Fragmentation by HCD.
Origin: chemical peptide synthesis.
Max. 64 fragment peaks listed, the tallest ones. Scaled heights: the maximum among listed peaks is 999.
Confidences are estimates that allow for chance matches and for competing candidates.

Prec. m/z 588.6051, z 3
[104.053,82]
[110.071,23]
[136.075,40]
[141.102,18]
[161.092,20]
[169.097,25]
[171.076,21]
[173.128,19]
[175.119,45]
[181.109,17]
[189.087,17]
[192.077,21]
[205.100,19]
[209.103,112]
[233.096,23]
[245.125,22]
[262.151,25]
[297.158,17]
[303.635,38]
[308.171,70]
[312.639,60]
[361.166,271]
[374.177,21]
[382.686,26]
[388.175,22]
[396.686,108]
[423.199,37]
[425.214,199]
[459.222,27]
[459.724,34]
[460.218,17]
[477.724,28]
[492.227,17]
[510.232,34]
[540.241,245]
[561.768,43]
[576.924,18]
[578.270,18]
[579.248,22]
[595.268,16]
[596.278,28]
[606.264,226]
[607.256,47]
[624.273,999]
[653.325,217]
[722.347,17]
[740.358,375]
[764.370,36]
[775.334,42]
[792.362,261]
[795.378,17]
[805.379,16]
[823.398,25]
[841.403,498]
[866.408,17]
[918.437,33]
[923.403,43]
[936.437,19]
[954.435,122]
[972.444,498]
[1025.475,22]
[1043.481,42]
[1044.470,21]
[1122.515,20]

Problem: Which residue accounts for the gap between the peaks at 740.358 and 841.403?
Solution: Delta = 101.045; match: threonine (T) (residue mass 101.048).

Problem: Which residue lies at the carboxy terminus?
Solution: R = arginine.

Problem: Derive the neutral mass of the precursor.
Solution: Neutral mass = 3 × (m/z − 1.00728) = 1762.793 Da.

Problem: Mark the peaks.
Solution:
m/z 175.119: y1
m/z 262.151: y2
m/z 425.214: y3
m/z 540.241: y4
m/z 653.325: y5
m/z 740.358: y6
m/z 841.403: y7
m/z 972.444: y8
m/z 1043.481: y9
m/z 209.103: b2
m/z 308.171: b3
m/z 423.199: b4
m/z 510.232: b5
m/z 624.273: b6
m/z 312.639: b6(2+)
m/z 361.166: b7(2+)
m/z 792.362: b8
m/z 396.686: b8(2+)
m/z 923.403: b9
m/z 245.125: y2-17
m/z 722.347: y6-18
m/z 823.398: y7-18
m/z 954.435: y8-18
m/z 477.724: y8-18(2+)
m/z 1025.475: y9-18
m/z 1122.515: y10-18
m/z 561.768: y10-18(2+)
m/z 606.264: b6-18
m/z 303.635: b6-18(2+)
m/z 775.334: b8-17
m/z 388.175: b8-17(2+)
m/z 181.109: a2
m/z 596.278: a6
m/z 764.370: a8
m/z 141.102: internal PA-28
m/z 161.092: internal TS-28
m/z 169.097: internal PA
m/z 171.076: internal TS-18
m/z 189.087: internal TS
m/z 205.100: internal MT-28
m/z 233.096: internal MT
m/z 104.053: imm M
m/z 110.071: imm H
m/z 136.075: imm Y

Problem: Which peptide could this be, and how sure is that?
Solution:
#1 AHVDSNPAMTSLDYSR, very strong